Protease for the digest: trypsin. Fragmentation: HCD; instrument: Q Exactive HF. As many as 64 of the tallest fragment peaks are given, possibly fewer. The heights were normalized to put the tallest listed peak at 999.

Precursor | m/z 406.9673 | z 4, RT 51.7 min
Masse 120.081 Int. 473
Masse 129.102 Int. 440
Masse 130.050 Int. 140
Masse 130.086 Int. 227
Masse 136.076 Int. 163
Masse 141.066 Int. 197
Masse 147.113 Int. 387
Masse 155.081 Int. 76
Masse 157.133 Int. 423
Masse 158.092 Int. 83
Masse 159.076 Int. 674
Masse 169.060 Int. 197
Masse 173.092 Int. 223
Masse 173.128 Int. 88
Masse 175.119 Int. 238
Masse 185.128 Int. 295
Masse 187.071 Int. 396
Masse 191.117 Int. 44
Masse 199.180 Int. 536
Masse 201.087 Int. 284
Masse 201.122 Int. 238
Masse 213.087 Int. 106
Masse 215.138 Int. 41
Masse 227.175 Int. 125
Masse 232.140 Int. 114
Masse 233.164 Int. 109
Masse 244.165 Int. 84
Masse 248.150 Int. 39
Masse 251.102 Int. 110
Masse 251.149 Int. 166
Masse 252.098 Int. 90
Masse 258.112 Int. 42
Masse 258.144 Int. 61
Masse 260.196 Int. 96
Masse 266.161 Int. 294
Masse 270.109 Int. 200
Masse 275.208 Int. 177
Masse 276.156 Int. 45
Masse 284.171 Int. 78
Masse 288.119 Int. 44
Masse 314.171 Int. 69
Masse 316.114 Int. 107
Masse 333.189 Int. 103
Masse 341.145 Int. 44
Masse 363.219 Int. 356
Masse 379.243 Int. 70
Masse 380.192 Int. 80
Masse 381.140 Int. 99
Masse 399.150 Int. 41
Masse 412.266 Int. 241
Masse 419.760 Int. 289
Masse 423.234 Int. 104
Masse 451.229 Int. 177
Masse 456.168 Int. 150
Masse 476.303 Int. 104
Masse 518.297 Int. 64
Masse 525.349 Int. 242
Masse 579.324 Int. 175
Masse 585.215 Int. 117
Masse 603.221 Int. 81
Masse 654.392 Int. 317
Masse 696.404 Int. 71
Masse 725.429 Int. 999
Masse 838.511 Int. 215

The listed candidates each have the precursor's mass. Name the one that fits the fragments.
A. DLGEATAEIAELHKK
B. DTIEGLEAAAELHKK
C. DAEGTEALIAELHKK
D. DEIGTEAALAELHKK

Choose C, DAEGTEALIAELHKK.

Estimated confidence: 0.99
Annotated peaks: 129.102 -> y1-H2O, 130.086 -> y1-NH3, 147.113 -> y1, 157.133 -> AL-CO internal, 159.076 -> a2, 169.060 -> b2-H2O, 173.092 -> AE-CO internal, 185.128 -> AL internal, 187.071 -> b2, 199.180 -> LI-CO internal, 201.087 -> AE internal, 227.175 -> LI internal, 251.149 -> LH internal, 266.161 -> HK internal, 275.208 -> y2, 288.119 -> a3, 314.171 -> EAL internal, 316.114 -> b3, 363.219 -> y6^2, 379.243 -> LHK internal, 380.192 -> ELH internal, 412.266 -> y3, 419.760 -> y7^2, 451.229 -> AELH internal, 456.168 -> b5-H2O, 476.303 -> y8^2, 525.349 -> y4, 585.215 -> b6-H2O, 603.221 -> b6, 654.392 -> y5, 725.429 -> y6, 838.511 -> y7